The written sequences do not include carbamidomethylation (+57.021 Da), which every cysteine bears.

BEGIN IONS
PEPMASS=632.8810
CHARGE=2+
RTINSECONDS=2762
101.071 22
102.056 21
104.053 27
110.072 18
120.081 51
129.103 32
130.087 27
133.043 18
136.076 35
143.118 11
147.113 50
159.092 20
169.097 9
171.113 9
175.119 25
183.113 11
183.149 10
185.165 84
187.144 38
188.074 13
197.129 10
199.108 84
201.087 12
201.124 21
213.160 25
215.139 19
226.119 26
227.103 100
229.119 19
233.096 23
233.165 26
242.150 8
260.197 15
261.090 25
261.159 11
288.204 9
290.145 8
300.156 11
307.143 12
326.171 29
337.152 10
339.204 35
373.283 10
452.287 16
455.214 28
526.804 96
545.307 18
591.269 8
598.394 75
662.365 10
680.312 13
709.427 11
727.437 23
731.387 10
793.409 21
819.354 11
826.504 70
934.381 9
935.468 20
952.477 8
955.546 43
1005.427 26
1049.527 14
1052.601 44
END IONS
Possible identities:
1. VLPEVEPQLIK [99%]
Modifications: none; Precursor error: +2.9 ppm; Cleavages seen: 8 of 10; Observed mass: 1263.747 Da
Fragment matches: Q immonium at 101.071, E immonium at 102.056, y1-H2O at 129.103, y1-NH3 at 130.087, y1 at 147.113, a2 at 185.165, b2 at 213.160, y2 at 260.197, PEV internal at 326.171, PQL internal at 339.204, y3 at 373.283, PQLI internal at 452.287, PEVE internal at 455.214, y9(2+) at 526.804, y5 at 598.394, y6-H2O at 709.427, y6 at 727.437, y7 at 826.504, y8 at 955.546, y9 at 1052.601

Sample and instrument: The proteins were cleaved with trypsin. How were the ions fragmented? By HCD.